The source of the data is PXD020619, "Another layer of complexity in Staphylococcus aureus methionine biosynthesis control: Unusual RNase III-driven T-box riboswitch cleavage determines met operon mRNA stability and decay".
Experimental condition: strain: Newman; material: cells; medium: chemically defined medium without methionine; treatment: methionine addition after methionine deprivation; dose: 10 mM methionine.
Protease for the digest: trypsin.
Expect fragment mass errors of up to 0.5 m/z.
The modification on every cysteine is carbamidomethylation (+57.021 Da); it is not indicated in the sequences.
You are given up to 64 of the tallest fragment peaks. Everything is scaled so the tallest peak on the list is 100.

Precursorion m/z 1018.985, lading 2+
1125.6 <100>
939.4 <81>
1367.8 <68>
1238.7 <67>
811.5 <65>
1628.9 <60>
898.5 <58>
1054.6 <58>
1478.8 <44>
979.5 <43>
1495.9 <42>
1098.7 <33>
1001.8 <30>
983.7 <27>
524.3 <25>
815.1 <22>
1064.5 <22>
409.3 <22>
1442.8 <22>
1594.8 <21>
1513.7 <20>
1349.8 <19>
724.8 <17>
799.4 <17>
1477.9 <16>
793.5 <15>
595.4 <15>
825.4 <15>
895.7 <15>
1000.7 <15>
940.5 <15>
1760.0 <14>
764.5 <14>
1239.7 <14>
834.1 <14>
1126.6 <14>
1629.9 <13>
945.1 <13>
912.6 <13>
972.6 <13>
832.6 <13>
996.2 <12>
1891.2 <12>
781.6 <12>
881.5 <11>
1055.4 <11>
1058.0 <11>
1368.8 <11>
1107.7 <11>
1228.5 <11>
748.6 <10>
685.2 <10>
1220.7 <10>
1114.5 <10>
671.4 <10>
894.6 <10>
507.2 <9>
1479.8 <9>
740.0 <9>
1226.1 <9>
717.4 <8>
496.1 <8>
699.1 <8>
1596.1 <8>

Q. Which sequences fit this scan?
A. AGINSVQELADKSEADMMK - 0.99

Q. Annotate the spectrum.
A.
| m/z | ion |
|---|---|
| 409.3 | y3 |
| 524.3 | y4 |
| 595.4 | y5 |
| 811.5 | y7 |
| 939.4 | y8 |
| 1054.6 | y9 |
| 1125.6 | y10 |
| 1238.7 | y11 |
| 1367.8 | y12 |
| 1495.9 | y13 |
| 1594.8 | y14 |
| 898.5 | y16²⁺ |
| 799.4 | b8 |
| 912.6 | b9 |
| 1098.7 | b11 |
| 1442.8 | b14 |
| 1513.7 | b15 |
| 1628.9 | b16 |
| 815.1 | b16²⁺ |
| 1760.0 | b17 |
| 507.2 | y4-NH3 |
| 793.5 | y7-H2O |
| 1220.7 | y11-H2O |
| 781.6 | b8-H2O |
| 894.6 | b9-H2O |
| 748.6 | y13²⁺ or b15-H2O²⁺ |
| 983.7 | y18²⁺ or b10 |
| 940.5 | y8 13C |
| 1055.4 | y9 13C |
| 1126.6 | y10 13C |
| 1239.7 | y11 13C |
| 1368.8 | y12 13C |
| 1629.9 | b16 13C |

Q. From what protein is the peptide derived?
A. DNA-directed RNA polymerase subunit alpha (rpoA, A6QJ66), residues 269 to 287.